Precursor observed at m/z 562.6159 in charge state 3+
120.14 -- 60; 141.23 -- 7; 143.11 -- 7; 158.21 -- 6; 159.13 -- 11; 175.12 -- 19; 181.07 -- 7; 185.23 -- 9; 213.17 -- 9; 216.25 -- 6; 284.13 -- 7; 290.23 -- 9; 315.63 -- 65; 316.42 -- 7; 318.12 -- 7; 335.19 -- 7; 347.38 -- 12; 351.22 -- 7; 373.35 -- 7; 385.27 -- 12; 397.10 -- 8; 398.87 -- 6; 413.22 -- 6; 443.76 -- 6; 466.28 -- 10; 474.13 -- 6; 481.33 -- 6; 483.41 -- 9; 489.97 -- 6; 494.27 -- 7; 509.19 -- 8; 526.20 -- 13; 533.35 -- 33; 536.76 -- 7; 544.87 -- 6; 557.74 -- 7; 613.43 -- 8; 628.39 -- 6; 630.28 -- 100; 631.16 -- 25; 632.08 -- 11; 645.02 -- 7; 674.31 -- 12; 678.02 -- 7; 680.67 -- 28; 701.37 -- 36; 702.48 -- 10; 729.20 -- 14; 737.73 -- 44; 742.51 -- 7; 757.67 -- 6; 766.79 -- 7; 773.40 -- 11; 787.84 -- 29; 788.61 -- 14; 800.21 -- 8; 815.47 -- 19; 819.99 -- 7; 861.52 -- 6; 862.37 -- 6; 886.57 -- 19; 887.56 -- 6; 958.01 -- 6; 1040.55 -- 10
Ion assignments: 175.12 = y1 +R, 290.23 = y2 +D, 347.38 = y3 +G, 533.35 = y4 +W, 630.28 = y5 +P, 315.63 = y5++, 701.37 = y6 +A, 351.22 = y6++, 737.73 = y13++, 213.17 = b2 +LV, 284.13 = b3 +A, 815.47 = b7, 886.57 = b8 +A, 443.76 = b8++, 158.21 = y1-NH3, 613.43 = y5-NH3, 185.23 = a2, 159.13 = imm W, 631.16 = y5 M+1, 702.48 = y6 M+1, 887.56 = b8 M+1
Peptide call: LVALC[Carbamidomethyl]EEAVAPWGDR [99%]
Mods: carbamidomethylation on C5
Chemical formula: C74H116N20O23S
Share of listed intensity explained: 51%
Neutral mass: 1684.826 Da
Order taken from the database: L1-V2, L4-E7

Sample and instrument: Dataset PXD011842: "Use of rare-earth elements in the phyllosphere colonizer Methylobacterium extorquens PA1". This sample is of Methylorubrum extorquens PA1 origin. Experimental condition: strain: PA1; material: bacterial cells. enzyme=trypsin. Peptides were fragmented with HCD and the spectra were recorded on Orbitrap Fusion. The fragment scans are low resolution (about ±0.5 m/z).